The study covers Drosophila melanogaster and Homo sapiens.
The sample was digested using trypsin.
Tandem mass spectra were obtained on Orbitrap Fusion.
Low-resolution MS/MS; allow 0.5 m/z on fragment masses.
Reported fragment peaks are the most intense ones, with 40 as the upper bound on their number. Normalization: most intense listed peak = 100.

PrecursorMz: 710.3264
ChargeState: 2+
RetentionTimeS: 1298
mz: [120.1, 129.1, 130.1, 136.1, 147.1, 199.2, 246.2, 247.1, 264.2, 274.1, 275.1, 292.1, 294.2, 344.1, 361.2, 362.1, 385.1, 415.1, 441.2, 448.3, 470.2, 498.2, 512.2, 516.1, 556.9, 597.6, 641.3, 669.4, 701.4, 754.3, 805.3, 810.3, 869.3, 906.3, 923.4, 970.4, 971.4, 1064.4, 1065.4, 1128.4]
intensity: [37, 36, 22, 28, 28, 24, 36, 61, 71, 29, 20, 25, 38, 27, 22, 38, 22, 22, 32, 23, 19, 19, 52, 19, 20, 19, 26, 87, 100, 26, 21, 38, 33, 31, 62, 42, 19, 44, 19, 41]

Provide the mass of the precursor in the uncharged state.
1418.638 Da, where the mass equals 2 times (m/z − 1.00728).

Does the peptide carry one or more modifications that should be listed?
Yes, it has oxidation on M11.

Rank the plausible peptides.
1. QYSATDLEAFM[+15.9949]K | 99%

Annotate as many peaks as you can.
| m/z | ion |
|---|---|
| 147.1 | y1 |
| 294.2 | y2 |
| 441.2 | y3 |
| 512.2 | y4 |
| 641.3 | y5 |
| 754.3 | y6 |
| 869.3 | y7 |
| 970.4 | y8 |
| 1128.4 | y10 |
| 292.1 | b2 |
| 129.1 | y1-H2O |
| 274.1 | b2-H2O |
| 361.2 | b3-H2O |
| 362.1 | b3-NH3 |
| 264.2 | a2 |
| 701.4 | p-H2O++ |
| 120.1 | F immonium |
| 136.1 | Y immonium |
| 971.4 | y8 iso1 |

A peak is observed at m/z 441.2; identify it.
What appears at m/z 441.2 is y3, namely the last 3 residues (FMK), charge 1+.

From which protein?
Regulatory protein zeste (apt-RB, D3DMD0, Drosophila melanogaster), residues 45 to 56; it is shared, with other genes numbering 1.

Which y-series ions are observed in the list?
y1, y2, y3, y4, y5, y6, y7, y8 and y10.